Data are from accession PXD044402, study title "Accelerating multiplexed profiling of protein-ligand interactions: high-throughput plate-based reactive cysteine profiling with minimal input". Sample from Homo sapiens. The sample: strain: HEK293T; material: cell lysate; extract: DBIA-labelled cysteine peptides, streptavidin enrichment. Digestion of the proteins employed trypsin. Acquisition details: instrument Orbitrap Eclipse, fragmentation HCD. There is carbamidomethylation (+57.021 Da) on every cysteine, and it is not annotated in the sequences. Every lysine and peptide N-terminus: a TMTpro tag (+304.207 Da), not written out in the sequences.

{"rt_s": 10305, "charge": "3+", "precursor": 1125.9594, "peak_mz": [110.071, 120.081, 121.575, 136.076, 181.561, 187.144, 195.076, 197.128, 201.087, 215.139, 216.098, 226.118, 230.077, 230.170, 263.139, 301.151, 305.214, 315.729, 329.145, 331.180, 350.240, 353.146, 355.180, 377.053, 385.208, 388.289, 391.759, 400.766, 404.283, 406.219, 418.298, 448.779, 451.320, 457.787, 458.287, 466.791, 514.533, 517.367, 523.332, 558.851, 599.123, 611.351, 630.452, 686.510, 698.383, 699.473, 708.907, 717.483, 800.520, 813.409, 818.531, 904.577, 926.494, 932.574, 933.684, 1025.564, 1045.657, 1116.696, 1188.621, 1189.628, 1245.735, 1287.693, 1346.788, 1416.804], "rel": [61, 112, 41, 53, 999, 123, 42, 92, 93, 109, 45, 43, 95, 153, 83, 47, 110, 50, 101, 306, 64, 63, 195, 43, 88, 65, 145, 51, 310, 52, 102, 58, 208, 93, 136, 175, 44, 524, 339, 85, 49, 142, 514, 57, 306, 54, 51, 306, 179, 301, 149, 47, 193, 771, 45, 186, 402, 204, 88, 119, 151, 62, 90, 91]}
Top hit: VILSTNIAETSITINDVVYVIDSCK [confident]
PTMs: only the fixed ones
Elemental formula: C137[13C]14H253N31[15N]4O48S
Theoretical neutral mass: 3374.8504 Da
Precursor mass error: +1.8 ppm
Protein: ATP-dependent RNA helicase A (DHX9, Q08211)
Protein positions: 709-733
Taxon: Homo sapiens
Observed mass: 3374.856 Da
Order not shown by the fragments: S11-V17
What each peak is:
* 136.076 = immonium Y
* 187.144 = internal IT-CO
* 197.128 = internal IT-H2O
* 201.087 = internal AE
* 215.139 = internal IT
* 216.098 = internal TN
* 230.077 = internal ND
* 263.139 = internal VY
* 305.214 = whole tag
* 329.145 = internal NDV
* 404.283 = b1
* 451.320 = y1
* 517.367 = b2
* 611.351 = y2
* 630.452 = b3
* 698.383 = y3
* 699.473 = b4-H2O
* 717.483 = b4
* 800.520 = b5-H2O
* 813.409 = y4
* 818.531 = b5
* 904.577 = a6
* 926.494 = y5
* 932.574 = b6
* 1025.564 = y6
* 1045.657 = b7
* 1116.696 = b8
* 1188.621 = y7
* 1189.628 = y7 isotope
* 1245.735 = b9
* 1287.693 = y8
* 1346.788 = b10